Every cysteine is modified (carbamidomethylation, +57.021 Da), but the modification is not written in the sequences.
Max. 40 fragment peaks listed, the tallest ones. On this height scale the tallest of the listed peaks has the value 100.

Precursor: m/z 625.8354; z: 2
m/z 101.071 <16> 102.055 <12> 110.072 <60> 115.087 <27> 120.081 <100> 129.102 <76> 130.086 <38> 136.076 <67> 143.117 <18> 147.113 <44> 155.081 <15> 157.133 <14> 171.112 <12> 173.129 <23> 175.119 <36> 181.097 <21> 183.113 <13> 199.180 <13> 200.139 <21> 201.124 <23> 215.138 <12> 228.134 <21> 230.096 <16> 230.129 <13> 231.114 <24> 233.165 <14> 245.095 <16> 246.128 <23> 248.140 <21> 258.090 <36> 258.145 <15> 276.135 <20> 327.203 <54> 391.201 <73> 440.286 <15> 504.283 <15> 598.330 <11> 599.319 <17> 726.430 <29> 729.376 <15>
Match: QFINLMLPM(+15.99)K
Certainty: 90%
Alternatives: none
Mods: oxidation on M9; Monoisotopic mass: 1249.6563 Da; Precursor mass error: -0.0 ppm; Explained intensity: 46%; Cleavages seen: 4 of 9; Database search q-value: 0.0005; Source protein: DNA-dependent protein kinase catalytic subunit (PRKDC, P78527); Taxon: Homo sapiens
Identified fragments:
a1: 101.071
Imm-F: 120.081
y1-H2O: 129.102
y1-NH3: 130.086
y1: 147.113
a2: 248.140
b2: 276.135
y3-CH4SO: 327.203
y3: 391.201
y4-CH4SO: 440.286
y4: 504.283
b5-H2O: 598.330
b5-NH3: 599.319
b6-H2O: 729.376

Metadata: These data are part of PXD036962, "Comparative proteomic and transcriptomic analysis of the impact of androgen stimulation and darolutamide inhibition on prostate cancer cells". The material is from Homo sapiens. Androgen-sensitive VCaP prostate cancer cells were stimulated with the synthetic androgen R1881 and treated with the AR antagonist darolutamide, and profiled by label-free proteomics at two time points. The study compares protein responses with transcript responses to androgen stimulation and AR inhibition. The sample: strain: VCaP; material: prostate cancer cell line. The peptides result from digestion with trypsin. MS instrument: Q Exactive Plus | fragmentation: HCD.